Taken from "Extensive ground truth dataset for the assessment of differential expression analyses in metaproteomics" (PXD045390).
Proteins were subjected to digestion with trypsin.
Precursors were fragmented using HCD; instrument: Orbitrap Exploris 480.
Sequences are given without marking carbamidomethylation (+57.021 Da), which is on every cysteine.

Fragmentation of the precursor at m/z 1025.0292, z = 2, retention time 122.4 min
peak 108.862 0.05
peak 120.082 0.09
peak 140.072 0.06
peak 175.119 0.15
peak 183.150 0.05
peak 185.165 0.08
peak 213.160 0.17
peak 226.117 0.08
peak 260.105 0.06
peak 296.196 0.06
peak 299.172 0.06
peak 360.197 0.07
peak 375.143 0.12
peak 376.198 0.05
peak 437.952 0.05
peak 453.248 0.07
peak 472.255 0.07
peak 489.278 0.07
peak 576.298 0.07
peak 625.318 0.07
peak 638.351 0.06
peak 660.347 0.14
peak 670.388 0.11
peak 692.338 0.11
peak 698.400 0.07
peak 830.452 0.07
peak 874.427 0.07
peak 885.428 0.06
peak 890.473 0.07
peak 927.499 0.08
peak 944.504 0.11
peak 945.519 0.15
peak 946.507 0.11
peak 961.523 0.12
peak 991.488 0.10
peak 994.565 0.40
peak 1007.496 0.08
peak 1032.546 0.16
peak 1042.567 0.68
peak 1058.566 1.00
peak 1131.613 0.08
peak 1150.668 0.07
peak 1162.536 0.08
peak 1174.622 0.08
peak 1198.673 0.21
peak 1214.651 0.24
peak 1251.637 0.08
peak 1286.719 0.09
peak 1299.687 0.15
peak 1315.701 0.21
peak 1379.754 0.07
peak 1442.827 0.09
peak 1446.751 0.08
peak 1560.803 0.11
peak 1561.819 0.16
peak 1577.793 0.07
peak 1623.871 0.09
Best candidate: VLMQDFTGVPAVVDLAAM[Oxidation]R - near certain
Modifications: oxidation on M18 | Chemical formula: C90H149N23O27S2 | Precursor mass error: +0.2 ppm | Backbone bonds with an ion: 9 of 18 | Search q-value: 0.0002 | Precursor neutral mass: 2048.044 Da | Order not shown by the fragments: V1-L2, M3-Q4, D5-F6, G8-V9, D14-M18
Assignments:
175.119,y_1
692.338,y_6
890.473,y_8
961.523,y_9
1058.566,y_10
1214.651,y_12
1315.701,y_13
1577.793,y_15
213.160,b_2
472.255,b_4
991.488,b_9
994.565,y_10-CH4SO
185.165,a_2
120.082,immonium F